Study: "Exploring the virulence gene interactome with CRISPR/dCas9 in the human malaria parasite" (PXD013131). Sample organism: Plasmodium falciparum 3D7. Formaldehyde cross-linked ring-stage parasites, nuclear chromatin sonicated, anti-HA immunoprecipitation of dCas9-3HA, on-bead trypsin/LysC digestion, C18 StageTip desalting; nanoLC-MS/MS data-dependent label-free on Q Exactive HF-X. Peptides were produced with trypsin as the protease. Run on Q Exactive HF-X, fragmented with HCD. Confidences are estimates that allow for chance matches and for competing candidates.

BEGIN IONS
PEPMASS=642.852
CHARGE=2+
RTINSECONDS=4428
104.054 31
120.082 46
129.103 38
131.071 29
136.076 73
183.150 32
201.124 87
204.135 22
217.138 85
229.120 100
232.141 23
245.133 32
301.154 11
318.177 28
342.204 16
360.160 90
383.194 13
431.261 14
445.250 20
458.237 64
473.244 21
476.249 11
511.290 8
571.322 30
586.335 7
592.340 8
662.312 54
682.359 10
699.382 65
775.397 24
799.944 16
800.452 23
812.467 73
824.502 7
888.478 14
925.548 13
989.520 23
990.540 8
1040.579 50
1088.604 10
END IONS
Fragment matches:
232.141,y(2) +GR
458.237,y(4) +PE
571.322,y(5) +I
699.382,y(6) +Q
812.467,y(7) +I
925.548,y(8) +I
1040.579,y(9) +D
245.133,b(2) +ML
360.160,b(3) +D
473.244,b(4) +I
682.359,y(6)-NH3
217.138,a(2)
445.250,a(4)
201.124,int LD-CO
229.120,int LD
342.204,int LDI
104.054,imm. M
Peptide call: MLDIIQIPEGR
Match probability: 99%
Mods: none
Molecular formula: C56H97N15O17S
Bond coverage: 7 of 10
Residues the ladder does not order: M1-L2, P8-E9, G10-R11